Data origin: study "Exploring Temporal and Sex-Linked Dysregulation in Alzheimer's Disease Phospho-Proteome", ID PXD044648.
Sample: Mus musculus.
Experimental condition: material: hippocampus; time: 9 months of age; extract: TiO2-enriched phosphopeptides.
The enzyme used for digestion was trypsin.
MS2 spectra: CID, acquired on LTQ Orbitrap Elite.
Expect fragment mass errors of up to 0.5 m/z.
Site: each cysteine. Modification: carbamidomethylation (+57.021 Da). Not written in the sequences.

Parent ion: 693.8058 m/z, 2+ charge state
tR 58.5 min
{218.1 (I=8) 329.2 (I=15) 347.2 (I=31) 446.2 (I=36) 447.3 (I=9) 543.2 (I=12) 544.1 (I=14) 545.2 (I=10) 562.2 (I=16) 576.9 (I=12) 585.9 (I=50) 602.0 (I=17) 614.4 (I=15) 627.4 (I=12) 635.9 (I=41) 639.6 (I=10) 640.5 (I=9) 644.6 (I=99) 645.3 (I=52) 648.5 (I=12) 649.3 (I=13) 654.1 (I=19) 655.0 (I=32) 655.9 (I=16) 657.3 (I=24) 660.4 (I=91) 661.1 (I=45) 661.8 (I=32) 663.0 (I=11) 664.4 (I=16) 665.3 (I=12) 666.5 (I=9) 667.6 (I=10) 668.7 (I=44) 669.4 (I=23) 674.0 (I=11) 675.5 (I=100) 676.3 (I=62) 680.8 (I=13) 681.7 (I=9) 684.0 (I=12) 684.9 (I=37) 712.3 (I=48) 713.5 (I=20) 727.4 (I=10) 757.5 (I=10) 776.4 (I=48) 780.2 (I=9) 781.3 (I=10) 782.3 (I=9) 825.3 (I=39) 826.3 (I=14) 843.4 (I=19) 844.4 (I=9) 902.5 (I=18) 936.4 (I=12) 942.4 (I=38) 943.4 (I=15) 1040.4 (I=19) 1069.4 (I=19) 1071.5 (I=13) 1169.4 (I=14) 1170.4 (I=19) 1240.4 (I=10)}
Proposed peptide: DTTDELS(ph)VVEAK
Assignment confidence: 99%
Runners-up: none
PTMs: phosphorylation on S7
Molecular formula: C54H92N13O27P
Theoretical neutral mass: 1385.5963 Da
Intensity explained: 43%
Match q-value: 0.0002
Measured neutral mass: 1385.597 Da
Residues whose order the peaks leave open: D1-T2, D4-E5, S7-V8
Labelled peaks: 218.1 is y2, 347.2 is y3, 446.2 is y4, 447.3 is y4 iso1, 544.1 is b5-H2O, 562.2 is b5, 585.9 is y10++, 614.4 is y6-H3PO4, 644.6 is prec-H3PO4++, 657.3 is b6-H2O, 684.9 is prec-H2O++, 712.3 is y6, 713.5 is y6 iso1, 727.4 is y7-H3PO4, 825.3 is y7, 826.3 is y7 iso1, 843.4 is b8-H3PO4, 844.4 is b8-H3PO4 iso1, 936.4 is y8-H2O, 942.4 is b9-H3PO4, 943.4 is b9-H3PO4 iso1, 1040.4 is b9, 1069.4 is y9, 1071.5 is b10-H3PO4, 1169.4 is b10, 1170.4 is y10, 1240.4 is b11